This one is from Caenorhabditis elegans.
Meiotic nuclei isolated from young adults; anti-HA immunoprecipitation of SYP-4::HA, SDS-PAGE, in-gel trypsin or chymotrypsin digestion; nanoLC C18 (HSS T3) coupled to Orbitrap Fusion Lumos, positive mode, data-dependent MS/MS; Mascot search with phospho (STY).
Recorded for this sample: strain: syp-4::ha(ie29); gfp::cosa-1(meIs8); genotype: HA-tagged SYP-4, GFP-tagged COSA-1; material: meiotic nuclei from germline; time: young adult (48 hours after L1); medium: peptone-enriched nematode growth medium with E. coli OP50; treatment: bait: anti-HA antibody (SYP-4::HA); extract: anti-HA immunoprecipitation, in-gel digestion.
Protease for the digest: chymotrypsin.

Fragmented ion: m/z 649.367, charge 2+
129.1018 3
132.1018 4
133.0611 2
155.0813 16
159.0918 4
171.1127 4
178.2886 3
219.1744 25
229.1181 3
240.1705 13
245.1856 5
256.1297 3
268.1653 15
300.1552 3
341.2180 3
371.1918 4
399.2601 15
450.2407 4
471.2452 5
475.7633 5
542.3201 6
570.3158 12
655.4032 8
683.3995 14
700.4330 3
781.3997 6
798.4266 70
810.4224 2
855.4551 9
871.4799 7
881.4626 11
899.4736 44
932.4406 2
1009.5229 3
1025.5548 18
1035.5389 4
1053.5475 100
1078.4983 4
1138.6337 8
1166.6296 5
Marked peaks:
132.10: y1 +L
245.19: y2 +I
399.26: y4 +PG
471.25: b3 +RWQ
570.32: b4 +V
683.40: b5 +I
798.43: b6 +D
899.47: b7 +T
450.24: b7++
1053.55: b9 +PG
1166.63: b10 +I
781.40: b6-NH3
881.46: b7-H2O
1035.54: b9-H2O
542.32: a4
655.40: a5
871.48: a7
1025.55: a9
1138.63: a10
155.08: int. PG
171.11: int. GI
229.12: int. ID
256.13: int. TPG
268.17: int. PGI
341.22: int. QVI
159.09: W immonium
Leading candidate: RWQVIDTPGIL
Est. probability: 0.99
Modified residues: none
Elemental formula: C60H96N16O16
Theoretical neutral mass: 1296.7190 Da
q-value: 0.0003
Source protein: Nucleolar GTP-binding protein 1 (nog-1, O44411)
Protein's organism: Caenorhabditis elegans
Residues whose order the peaks leave open: R1-Q3, P8-G9